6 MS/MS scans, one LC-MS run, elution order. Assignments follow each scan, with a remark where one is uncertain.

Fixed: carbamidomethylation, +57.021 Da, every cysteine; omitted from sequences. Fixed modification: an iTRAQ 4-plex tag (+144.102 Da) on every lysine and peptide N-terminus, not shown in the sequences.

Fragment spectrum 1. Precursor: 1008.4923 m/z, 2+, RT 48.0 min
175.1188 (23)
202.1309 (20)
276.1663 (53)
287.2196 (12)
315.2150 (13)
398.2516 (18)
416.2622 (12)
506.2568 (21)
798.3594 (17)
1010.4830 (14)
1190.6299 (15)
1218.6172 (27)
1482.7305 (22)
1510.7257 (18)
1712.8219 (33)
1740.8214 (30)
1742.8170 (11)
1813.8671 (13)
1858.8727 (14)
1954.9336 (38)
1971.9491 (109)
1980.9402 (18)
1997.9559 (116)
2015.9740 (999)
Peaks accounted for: y1 (175.1188) | b1 (202.1309) | y2 (276.1663) | a2 (287.2196) | b2 (315.2150) | b3-18 (398.2516) | b3 (416.2622) | y4 (506.2568) | y6 (798.3594) | a10 (1190.6299) | b10 (1218.6172) | a12 (1482.7305) | b12 (1510.7257) | a14 (1712.8219) | b14 (1740.8214) | prec (2015.9740)
ID: GITINTSHVEYETETR plus a sodium ion in place of a proton (+21.982 Da), site not determined
Probability correct: 0.40
Measured neutral mass: 2014.970 Da

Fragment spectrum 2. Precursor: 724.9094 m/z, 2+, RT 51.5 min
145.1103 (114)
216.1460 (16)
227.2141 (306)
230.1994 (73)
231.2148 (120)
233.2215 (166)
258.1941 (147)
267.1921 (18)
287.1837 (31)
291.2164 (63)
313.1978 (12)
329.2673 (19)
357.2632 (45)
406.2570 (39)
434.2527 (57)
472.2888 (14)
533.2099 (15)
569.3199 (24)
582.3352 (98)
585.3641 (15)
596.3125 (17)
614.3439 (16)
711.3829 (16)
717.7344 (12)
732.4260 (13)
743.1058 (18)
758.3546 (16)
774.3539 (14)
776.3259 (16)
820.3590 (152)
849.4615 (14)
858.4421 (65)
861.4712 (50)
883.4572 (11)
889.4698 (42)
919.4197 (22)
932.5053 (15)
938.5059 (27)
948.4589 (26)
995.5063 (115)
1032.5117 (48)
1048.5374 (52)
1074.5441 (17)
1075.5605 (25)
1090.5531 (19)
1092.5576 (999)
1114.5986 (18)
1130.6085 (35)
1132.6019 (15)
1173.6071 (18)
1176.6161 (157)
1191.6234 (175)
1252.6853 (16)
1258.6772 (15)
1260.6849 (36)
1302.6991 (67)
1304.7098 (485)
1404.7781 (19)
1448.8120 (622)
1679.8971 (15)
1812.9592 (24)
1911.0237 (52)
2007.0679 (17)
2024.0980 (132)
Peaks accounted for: nothing assigned
ID: no reliable match
Measured neutral mass: 1447.804 Da

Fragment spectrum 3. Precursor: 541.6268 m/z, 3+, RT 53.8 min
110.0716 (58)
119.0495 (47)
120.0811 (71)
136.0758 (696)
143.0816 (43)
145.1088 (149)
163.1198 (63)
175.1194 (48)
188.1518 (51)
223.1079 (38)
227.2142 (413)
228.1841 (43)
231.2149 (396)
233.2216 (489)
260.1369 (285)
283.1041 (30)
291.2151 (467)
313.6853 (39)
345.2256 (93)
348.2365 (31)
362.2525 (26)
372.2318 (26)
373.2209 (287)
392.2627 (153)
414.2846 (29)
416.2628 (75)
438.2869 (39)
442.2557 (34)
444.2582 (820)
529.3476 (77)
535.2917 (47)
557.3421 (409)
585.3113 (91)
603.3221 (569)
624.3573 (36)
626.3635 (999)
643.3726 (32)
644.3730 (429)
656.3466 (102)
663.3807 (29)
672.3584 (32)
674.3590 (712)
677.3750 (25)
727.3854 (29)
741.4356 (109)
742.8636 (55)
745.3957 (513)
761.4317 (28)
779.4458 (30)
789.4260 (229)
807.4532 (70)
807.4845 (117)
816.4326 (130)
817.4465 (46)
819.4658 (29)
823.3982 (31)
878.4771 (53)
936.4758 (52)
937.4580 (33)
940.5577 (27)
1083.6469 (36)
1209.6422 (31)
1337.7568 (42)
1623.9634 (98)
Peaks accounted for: Y immonium (136.0758) | int AA (143.0816) | cleaved tag (145.1088) | b1 (260.1369) | int AN(-17.03)GG (283.1041) | y1 (291.2151) | a2 (345.2256) | b2 (373.2209) | y2 (392.2627) | a3 (416.2628) | b3 (444.2582) | a4 (529.3476) | b4 (557.3421) | y5-18 (585.3113) | y5 (603.3221) | b5-18 (626.3635) | b5 (644.3730) | y6-18 (656.3466) | y6 (674.3590) | y7-18 (727.3854) | y7 (745.3957) | b6-18 (789.4260) | y8 (816.4326) | b7 (878.4771)
ID: DIALSYAAAN(-17.03)GGTK
Probability correct: 0.70
Measured neutral mass: 1621.859 Da

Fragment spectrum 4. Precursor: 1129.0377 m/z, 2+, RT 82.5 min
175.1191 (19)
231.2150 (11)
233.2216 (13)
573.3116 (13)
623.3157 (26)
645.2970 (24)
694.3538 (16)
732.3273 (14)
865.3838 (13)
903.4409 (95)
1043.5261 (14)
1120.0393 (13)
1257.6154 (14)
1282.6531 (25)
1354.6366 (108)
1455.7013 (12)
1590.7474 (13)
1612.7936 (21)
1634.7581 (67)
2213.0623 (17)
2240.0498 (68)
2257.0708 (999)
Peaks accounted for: y1 (175.1191) | b4 (645.2970) | y7 (903.4409) | prec-18(2+) (1120.0393) | y11 (1257.6154) | b12 (1354.6366) | b13 (1455.7013) | y15 (1612.7936) | prec (2257.0708)
ID: LYSDALGNAPADTYIGMYR with a sodium ion in place of a proton (+21.982 Da) (unlocalised)
Probability correct: 0.40
Measured neutral mass: 2256.061 Da

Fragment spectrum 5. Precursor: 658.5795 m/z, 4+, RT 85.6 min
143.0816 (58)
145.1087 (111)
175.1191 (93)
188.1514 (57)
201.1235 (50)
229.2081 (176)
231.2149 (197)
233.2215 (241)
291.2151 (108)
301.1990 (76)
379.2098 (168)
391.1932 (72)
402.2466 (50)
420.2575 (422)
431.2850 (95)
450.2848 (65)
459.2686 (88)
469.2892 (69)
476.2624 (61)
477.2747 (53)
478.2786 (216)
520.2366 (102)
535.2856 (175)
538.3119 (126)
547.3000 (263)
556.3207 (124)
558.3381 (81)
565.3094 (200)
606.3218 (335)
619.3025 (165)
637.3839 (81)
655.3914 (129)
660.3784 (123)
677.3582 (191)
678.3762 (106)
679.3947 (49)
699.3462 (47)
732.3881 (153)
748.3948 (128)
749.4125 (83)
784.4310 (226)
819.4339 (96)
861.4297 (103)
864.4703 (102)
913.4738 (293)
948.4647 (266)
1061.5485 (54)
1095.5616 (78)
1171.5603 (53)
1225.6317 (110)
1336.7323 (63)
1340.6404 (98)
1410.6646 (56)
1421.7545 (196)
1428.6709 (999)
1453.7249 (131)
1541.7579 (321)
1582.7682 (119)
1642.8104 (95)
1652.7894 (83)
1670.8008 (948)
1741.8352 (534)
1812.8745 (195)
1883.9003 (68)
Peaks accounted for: int AA (143.0816) | cleaved tag (145.1087) | a1 (188.1514) | int SL (201.1235) | b2 (379.2098) | y2-18 (402.2466) | y2 (420.2575) | a3 (450.2848) | int ADK (459.2686) | b3 (478.2786) | y3 (535.2856) | b4-18 (547.3000) | b4 (565.3094) | y4 (606.3218) | b5-18 (660.3784) | y5 (677.3582) | y6 (748.3948) | y7 (819.4339) | y12 (1340.6404) | b12-18 (1410.6646) | b12 (1428.6709) | y13 (1453.7249) | b13 (1541.7579) | y14 (1582.7682) | a14 (1642.8104) | b14-18 (1652.7894) | b14 (1670.8008) | b15 (1741.8352) | b16 (1812.8745) | b17 (1883.9003)
ID: AYVSLADGQELDLEAAAAAADKE with a sodium ion in place of a proton (+21.982 Da) (unlocalised)
Probability correct: 0.90
From protein: Large ribosomal subunit protein uL23 (rplW, B4RQY0)
Measured neutral mass: 2630.289 Da

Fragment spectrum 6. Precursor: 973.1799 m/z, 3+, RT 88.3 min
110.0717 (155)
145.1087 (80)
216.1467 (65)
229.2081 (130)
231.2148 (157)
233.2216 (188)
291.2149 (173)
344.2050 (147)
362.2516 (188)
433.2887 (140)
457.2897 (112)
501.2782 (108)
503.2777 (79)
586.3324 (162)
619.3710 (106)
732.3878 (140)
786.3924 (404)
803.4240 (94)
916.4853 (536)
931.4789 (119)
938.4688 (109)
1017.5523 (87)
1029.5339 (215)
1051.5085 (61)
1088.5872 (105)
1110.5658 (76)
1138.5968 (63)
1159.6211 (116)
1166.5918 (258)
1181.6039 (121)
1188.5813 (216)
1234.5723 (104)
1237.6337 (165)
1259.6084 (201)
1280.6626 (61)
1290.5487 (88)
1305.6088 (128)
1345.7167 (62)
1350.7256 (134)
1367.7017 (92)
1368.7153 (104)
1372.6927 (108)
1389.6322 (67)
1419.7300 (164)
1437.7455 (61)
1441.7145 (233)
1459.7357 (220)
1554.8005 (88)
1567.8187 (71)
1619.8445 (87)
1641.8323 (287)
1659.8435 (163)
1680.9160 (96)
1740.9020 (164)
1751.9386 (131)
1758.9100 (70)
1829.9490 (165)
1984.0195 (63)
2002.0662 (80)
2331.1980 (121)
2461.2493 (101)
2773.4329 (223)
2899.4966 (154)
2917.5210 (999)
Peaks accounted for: nothing assigned
ID: no reliable match
Measured neutral mass: 2916.518 Da

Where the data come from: Taxonomy: Neisseria gonorrhoeae. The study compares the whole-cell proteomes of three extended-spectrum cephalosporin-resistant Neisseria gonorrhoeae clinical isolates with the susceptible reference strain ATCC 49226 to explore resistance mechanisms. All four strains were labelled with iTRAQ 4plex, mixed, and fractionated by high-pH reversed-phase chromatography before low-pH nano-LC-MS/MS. Recorded for this sample: material: cells; medium: GC agar; time: 20 h growth; extract: whole-cell lysate, tryptic peptides; itraq channels: reference strain ATCC 49226 (114) and three cephalosporin-resistant clinical isolates (115, 116, 117). Proteins were digested with trypsin. Mass spectrometer: Q Exactive.